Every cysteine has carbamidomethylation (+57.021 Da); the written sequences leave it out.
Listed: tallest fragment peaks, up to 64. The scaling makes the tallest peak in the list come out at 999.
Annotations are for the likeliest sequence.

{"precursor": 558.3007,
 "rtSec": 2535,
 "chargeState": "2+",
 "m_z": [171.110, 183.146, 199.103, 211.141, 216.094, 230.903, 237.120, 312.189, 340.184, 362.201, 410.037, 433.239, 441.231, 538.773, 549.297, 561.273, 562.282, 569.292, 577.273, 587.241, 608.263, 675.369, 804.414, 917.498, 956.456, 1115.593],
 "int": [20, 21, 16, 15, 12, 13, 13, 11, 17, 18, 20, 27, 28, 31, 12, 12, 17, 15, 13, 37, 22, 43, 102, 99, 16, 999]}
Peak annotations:
m/z 362.201: y(3) +SQK
m/z 433.239: y(4) +A
m/z 562.282: y(5) +E
m/z 675.369: y(6) +L
m/z 804.414: y(7) +E
m/z 917.498: y(8) +L
m/z 312.189: b(3) +TPL
m/z 441.231: b(4) +E
m/z 171.110: a(2)
m/z 549.297: prec-H2O²⁺
m/z 1115.593: prec
m/z 340.184: PLE internal
First choice: TPLELEASQK (very high)
Formula: C48H82N12O18
Mass error: -0.1 ppm
Matched intensity: 84%
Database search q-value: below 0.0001
Order not shown by the fragments: T1-P2, S8-K10

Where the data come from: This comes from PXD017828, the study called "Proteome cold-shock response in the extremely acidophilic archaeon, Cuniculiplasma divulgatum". organism=Cuniculiplasma divulgatum. Experimental condition: strain: S5 (JCM 30642T); material: cells; medium: modified DSMZ medium 88. Proteins were digested with trypsin.